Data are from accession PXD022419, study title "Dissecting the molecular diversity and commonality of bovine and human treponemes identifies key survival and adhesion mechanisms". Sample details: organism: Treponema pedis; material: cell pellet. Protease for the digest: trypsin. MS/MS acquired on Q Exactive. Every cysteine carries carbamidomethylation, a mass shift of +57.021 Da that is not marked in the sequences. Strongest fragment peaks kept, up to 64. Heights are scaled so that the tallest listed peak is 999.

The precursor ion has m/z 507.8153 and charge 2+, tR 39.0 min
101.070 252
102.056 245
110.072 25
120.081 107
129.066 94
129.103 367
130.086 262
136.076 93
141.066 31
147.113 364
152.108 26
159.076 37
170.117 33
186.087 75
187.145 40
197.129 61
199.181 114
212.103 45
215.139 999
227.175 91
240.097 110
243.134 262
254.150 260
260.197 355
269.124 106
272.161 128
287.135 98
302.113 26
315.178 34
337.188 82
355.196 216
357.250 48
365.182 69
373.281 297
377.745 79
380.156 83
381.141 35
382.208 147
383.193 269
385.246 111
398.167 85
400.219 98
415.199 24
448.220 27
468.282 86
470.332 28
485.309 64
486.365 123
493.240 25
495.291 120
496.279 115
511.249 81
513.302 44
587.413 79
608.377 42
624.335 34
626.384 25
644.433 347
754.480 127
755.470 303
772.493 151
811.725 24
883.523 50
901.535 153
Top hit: LEQGTLLLK
Match probability: 99%
Lower-ranked matches: none
Modifications: none; Calculated monoisotopic mass: 1013.6121 Da; Error: +3.9 ppm; Share of listed intensity explained: 72%; Bond coverage: 8 of 8; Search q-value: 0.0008; From protein: Chemotaxis protein CheA (cheA, S5ZLZ8)
Peak assignments: 101.070 imm. Q | 102.056 imm. E | 129.103 y1-H2O | 130.086 y1-NH3 | 141.066 internal-GT-H2O | 147.113 y1 | 159.076 internal-GT | 186.087 internal-QG | 199.181 internal-LL-CO | 215.139 a2 | 227.175 internal-LL | 243.134 b2 | 254.150 internal-GTL-H2O | 260.197 y2 | 269.124 internal-QGT-H2O | 272.161 internal-GTL | 287.135 internal-QGT | 373.281 y3 | 377.745 y7-H2O²⁺ | 385.246 internal-GTLL | 400.219 internal-QGTL | 486.365 y4 | 511.249 b5-H2O | 587.413 y5 | 624.335 b6-H2O | 644.433 y6 | 754.480 y7-H2O | 755.470 y7-NH3 | 772.493 y7 | 883.523 y8-H2O | 901.535 y8